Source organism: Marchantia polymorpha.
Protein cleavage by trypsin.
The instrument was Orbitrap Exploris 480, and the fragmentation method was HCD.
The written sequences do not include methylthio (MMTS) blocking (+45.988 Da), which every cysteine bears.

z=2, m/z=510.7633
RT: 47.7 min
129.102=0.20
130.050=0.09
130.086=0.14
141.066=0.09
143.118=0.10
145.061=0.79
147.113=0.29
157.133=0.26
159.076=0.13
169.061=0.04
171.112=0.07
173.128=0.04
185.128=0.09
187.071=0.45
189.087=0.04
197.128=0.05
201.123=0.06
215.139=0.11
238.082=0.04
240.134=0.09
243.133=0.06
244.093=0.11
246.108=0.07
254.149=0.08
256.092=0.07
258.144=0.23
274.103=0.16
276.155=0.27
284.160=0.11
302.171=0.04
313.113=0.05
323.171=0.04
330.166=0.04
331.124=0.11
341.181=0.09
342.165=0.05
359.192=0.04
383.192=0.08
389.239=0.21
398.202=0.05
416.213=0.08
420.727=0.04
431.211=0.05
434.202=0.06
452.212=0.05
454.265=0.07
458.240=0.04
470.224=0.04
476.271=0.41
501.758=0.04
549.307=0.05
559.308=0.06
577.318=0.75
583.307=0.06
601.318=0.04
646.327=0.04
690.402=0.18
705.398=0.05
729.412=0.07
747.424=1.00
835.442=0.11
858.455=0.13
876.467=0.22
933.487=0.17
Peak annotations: y1 147.113, y2 276.155, y3 389.239, y4 476.271, y5 577.318, y6 690.402, y7 747.424, y8 876.467, y9 933.487, b2 145.061, b3 274.103, b4 331.124, y1-H2O 129.102, y1-NH3 130.086, y2-H2O 258.144, y5-H2O 559.308, y7-H2O 729.412, y8-H2O 858.455, y9-H2O++ 458.240, b3-H2O 256.092, b4-H2O 313.113, a3 246.108, precursor-H2O++ 501.758, internal GL-CO 143.118, internal GE-CO 159.076, internal GE-H2O 169.061, internal GL 171.112, internal SL-CO 173.128, internal GE 187.071, internal TS 189.087, internal LT-H2O 197.128, internal SL 201.123, internal LT 215.139, internal LE 243.133, internal GEG 244.093, internal LTS-H2O 284.160, internal LTS 302.171, internal SLE 330.166, internal GLTS 359.192, internal TSLE 431.211
Proposed sequence: SGEGLTSLEK (99%)
Modified residues: none
Theoretical neutral mass: 1019.5135 Da
Mass error: -1.4 ppm
Bonds covered: 9 of 9
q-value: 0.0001
Taxon: Marchantia polymorpha
Precursor neutral mass: 1019.512 Da
Residues the ladder does not order: none